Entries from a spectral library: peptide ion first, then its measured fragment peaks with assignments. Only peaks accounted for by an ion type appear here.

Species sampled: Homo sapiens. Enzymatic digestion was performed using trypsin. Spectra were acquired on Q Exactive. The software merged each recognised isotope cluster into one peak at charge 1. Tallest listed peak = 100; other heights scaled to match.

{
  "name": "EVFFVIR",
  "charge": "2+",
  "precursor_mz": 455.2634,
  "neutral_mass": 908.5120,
  "mz_array": [120.081, 175.118, 201.123, 288.202, 341.206, 387.270, 534.339, 681.405],
  "intensity_array": [100, 7, 47, 26, 5, 40, 45, 68],
  "assignment": ["imm(F)", "y1", "a2", "y2", "y5^2+", "y3", "y4", "y5"]
}
Certainty: very strong

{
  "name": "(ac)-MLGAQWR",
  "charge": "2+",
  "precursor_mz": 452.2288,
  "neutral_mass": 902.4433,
  "mz_array": [104.053, 146.064, 174.060, 489.256, 560.289, 617.314, 730.394],
  "intensity_array": [7, 4, 6, 8, 11, 100, 8],
  "assignment": ["imm(M)", "a1", "b1", "y3", "y4", "y5", "y6"]
}
Certainty: very strong